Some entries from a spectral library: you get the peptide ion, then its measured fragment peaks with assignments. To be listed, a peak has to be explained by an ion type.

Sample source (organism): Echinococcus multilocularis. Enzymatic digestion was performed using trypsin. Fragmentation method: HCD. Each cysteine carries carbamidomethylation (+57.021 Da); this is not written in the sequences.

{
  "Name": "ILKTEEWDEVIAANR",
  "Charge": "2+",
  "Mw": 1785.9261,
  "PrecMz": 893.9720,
  "mass": [157.1335, 158.0923, 175.1190, 185.1287, 199.1807, 227.1759, 230.1497, 242.1863, 289.1617, 355.2711, 360.1420, 360.1983, 431.2351, 456.3164, 544.3216, 643.3937, 772.4352, 780.8871, 837.4276, 887.4580, 1073.5388, 1184.5594, 1202.5785, 1331.6227, 1414.6583, 1432.6708, 1560.7623],
  "intensity": [30, 9, 36, 26, 46, 20, 10, 38, 12, 9, 11, 18, 46, 23, 34, 26, 46, 49, 16, 52, 78, 9, 52, 58, 12, 100, 18],
  "ion": ["internal IA-CO", "y1-NH3+", "y1+", "internal IA", "a2+", "b2+", "internal KT", "internal LK", "y2+", "b3+", "internal TEE", "y3+", "y4+", "b4+", "y5+", "y6+", "y7+", "y13++", "y14++", "y8+", "y9+", "y10-H2O+", "y10+", "y11+", "y12-H2O+", "y12+", "y13+"]
}
Estimated confidence: secure, 99%

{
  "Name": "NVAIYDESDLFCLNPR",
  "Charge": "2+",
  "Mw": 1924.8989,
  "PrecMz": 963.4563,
  "mass": [136.0758, 157.1336, 175.1190, 185.1283, 186.1236, 201.1233, 214.1186, 229.1168, 249.1604, 257.1608, 267.1453, 268.1287, 272.1718, 277.1530, 285.1558, 316.1502, 386.2159, 398.2394, 499.2992, 659.3305, 806.3989, 919.4819, 1034.5092, 1121.5375, 1250.5782, 1365.6068, 1528.6742, 1641.7666],
  "intensity": [27, 11, 18, 7, 51, 54, 99, 9, 10, 7, 6, 9, 29, 10, 100, 52, 14, 15, 8, 22, 26, 28, 13, 24, 17, 29, 44, 11],
  "ion": ["immonium Y", "internal AI-CO", "y1+", "internal AI", "a2+", "internal DL-CO", "b2+", "internal DL", "internal IY-CO", "a3+", "b3-H2O+", "b3-NH3+", "y2+", "internal IY", "b3+", "internal SDL", "y3+", "b4+", "y4+", "y5+", "y6+", "y7+", "y8+", "y9+", "y10+", "y11+", "y12+", "y13+"]
}
Estimated confidence: secure, 99%

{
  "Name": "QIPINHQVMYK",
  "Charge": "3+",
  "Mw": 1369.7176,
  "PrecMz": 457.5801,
  "mass": [101.0715, 104.0533, 110.0717, 129.1024, 130.0865, 136.0759, 147.1128, 214.1550, 224.1390, 242.1492, 292.1654, 310.1769, 325.1883, 380.1690, 403.2043, 407.2220, 441.2149, 460.2267, 479.2364, 516.7646, 540.2872, 565.2985, 590.3048, 651.3256, 668.3393, 689.3687, 805.3983, 919.4419],
  "intensity": [21, 14, 36, 70, 41, 69, 59, 100, 35, 10, 11, 47, 20, 11, 12, 11, 17, 14, 13, 8, 18, 21, 25, 10, 14, 26, 13, 24],
  "ion": ["a1+", "immonium M", "immonium H", "y1-H2O+", "y1-NH3+", "immonium Y", "y1+", "a2+", "b2-H2O+", "b2+", "y2-H2O+", "y2+", "internal PIN", "internal NHQ", "y6++", "b7-H2O++", "y3+", "y7++", "internal NHQV", "y8++", "y4+", "y9++", "internal PINHQ", "y5-NH3+", "y5+", "internal PINHQV", "y6+", "y7+"]
}
Estimated confidence: secure, 99%

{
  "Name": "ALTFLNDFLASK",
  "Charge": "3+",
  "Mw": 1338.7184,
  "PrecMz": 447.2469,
  "mass": [120.0811, 129.1024, 130.0864, 131.0813, 147.1129, 157.1336, 159.0766, 185.1285, 216.1341, 221.1286, 228.1347, 230.0768, 231.1131, 233.1652, 234.1448, 235.1073, 249.1234, 261.1601, 263.1023, 268.1657, 286.1764, 287.1741, 305.1819, 343.1609, 344.1981, 362.2059, 376.1881, 377.1451, 400.2570, 415.2354, 418.2657, 433.2440, 490.2327, 565.3344, 662.3541, 680.3618, 757.3829, 794.3968, 907.4878],
  "intensity": [100, 23, 12, 2, 23, 52, 3, 22, 9, 43, 3, 3, 4, 12, 41, 8, 13, 8, 5, 19, 11, 7, 41, 5, 3, 4, 4, 7, 3, 10, 30, 4, 4, 9, 2, 5, 2, 6, 5],
  "ion": ["immonium F", "y1-H2O+", "y1-NH3+", "internal AS-CO", "y1+", "a2+", "internal AS", "b2+", "y2-H2O+", "internal TF-CO", "internal LN", "internal ND", "internal TF-H2O", "internal FL-CO", "y2+", "internal DF-CO", "internal TF", "internal FL", "internal DF", "b3-H2O+", "b3+", "y3-H2O+", "y3+", "internal LND", "internal LTF-H2O", "internal LTF", "internal DFL", "internal NDF", "y4-H2O+", "b4-H2O+", "y4+", "b4+", "internal FLND", "y5+", "y6-H2O+", "y6+", "b7-H2O+", "y7+", "y8+"]
}
Estimated confidence: secure, 99%